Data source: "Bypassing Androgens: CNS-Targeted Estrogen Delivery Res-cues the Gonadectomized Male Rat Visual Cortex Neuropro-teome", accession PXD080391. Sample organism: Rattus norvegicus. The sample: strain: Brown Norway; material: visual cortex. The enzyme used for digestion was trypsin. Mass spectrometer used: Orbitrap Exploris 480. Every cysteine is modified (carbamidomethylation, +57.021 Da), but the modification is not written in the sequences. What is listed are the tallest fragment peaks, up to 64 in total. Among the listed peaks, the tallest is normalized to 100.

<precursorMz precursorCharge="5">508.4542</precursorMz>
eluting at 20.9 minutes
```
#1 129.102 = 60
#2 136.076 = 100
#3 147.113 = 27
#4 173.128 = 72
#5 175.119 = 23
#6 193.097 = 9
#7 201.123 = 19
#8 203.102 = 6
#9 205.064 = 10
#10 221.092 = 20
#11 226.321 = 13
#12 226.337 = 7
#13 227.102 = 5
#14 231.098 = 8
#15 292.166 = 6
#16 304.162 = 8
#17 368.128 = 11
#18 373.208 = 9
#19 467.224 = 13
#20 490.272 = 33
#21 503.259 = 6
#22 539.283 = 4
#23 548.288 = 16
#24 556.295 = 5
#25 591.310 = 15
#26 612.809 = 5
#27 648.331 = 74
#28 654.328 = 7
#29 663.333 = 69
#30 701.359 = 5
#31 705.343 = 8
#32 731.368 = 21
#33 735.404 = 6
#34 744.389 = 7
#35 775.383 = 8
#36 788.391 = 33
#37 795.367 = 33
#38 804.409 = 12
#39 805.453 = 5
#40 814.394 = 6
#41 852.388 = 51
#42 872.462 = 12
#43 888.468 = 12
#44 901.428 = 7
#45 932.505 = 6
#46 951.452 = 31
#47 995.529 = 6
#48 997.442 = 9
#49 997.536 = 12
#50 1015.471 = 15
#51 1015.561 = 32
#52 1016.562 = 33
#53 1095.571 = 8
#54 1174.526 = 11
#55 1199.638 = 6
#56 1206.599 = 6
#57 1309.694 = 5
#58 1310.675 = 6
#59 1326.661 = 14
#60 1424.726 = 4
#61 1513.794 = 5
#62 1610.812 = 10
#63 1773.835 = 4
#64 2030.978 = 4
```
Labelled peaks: 147.113 is y1 +K, 373.208 is y3 +PE, 744.389 is y7, 1199.638 is y11, 1610.812 is y15, 814.394 is b7, 129.102 is y1-18, 556.295 is y10-17^2+, 1309.694 is y12-18, 1310.675 is y12-17, 539.283 is b5-17
Top hit: QGKLEEEGGPGEQAQQKGEGKPEK
Estimated confidence: good, 90%
Modified residues: none; Elemental formula: C105H172N32O41; Theoretical neutral mass: 2537.2358 Da; Precursor error: -0.5 ppm; Intensity explained: 13%; Bonds covered: 6 of 23; Protein: Transcription elongation factor A like 5 (Tceal5, M0RDJ7); Protein positions: 79-102; Protein's organism: Rattus norvegicus; Observed mass: 2537.235 Da; Order not fixed by the main ion series: Q1-E7, P10-Q13, A14-K17, G18-K21, P22-E23
Likely interfering peptide: YGM(+15.99)GTSVER [z=2] - 175.119 is y1, 221.092 is b2, 304.162 is y2, 368.128 is b3, 591.310 is y5, 648.331 is y6, 795.367 is y7, 852.388 is y8